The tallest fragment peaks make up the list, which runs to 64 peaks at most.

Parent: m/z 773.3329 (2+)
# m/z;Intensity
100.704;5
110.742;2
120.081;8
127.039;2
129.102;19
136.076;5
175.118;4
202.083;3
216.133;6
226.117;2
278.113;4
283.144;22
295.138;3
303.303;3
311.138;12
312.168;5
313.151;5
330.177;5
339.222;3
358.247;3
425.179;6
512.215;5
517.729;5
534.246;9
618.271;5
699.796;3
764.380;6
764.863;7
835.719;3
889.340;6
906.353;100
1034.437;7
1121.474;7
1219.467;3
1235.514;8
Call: FYNSKPC(+57.02)DAC(+57.02)QR
Estimated confidence: 0.99
PTMs: carbamidomethylation on C7 and carbamidomethylation on C10
Formula: C64H96N20O21S2
Cleavages seen: 7 of 11
Peaks accounted for:
| m/z | ion |
|---|---|
| 906.353 | y7 |
| 283.144 | a2 |
| 311.138 | b2 |
| 534.246 | y4 |
| 120.081 | immonium F |
| 1235.514 | y10 |
| 1121.474 | y9 |
| 1034.437 | y8 |
| 216.133 | internal SK |
| 425.179 | b3 |
| 889.340 | y7-17 |
| 512.215 | b4 |
| 136.076 | immonium Y |
| 618.271 | y10(2+) |
| 312.168 | internal NSK-18 |
| 517.729 | y8(2+) |
| 330.177 | internal NSK |
| 175.118 | y1 |
| 278.113 | internal YN |
| 202.083 | internal NS |
| 699.796 | y11(2+) |

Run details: Digestion of the proteins employed trypsin. Fragmentation by HCD.